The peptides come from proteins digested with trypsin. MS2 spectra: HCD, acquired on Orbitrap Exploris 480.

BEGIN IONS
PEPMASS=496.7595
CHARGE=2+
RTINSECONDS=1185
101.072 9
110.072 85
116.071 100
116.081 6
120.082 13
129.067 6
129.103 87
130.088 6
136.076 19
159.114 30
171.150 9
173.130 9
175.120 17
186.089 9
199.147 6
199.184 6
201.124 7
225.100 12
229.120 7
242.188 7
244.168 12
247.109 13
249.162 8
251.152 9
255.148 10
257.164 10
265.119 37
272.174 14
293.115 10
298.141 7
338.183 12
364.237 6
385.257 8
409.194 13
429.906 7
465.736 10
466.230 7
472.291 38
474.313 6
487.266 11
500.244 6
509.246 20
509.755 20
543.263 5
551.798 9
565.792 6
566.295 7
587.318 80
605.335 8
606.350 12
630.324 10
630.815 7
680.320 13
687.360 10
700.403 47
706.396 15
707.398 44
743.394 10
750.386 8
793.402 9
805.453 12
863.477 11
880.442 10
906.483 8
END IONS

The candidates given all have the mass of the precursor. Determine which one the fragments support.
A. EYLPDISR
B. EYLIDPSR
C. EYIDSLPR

Option C. Per candidate, the matched b and y ions number 5 for A, 5 for B and 7 for C.

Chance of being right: 0.99
Marked peaks: 136.076 imm(Y), 175.120 y1, 255.148 y2-NH3, 265.119 a2, 272.174 y2, 293.115 b2, 385.257 y3, 472.291 y4, 587.318 y5, 700.403 y6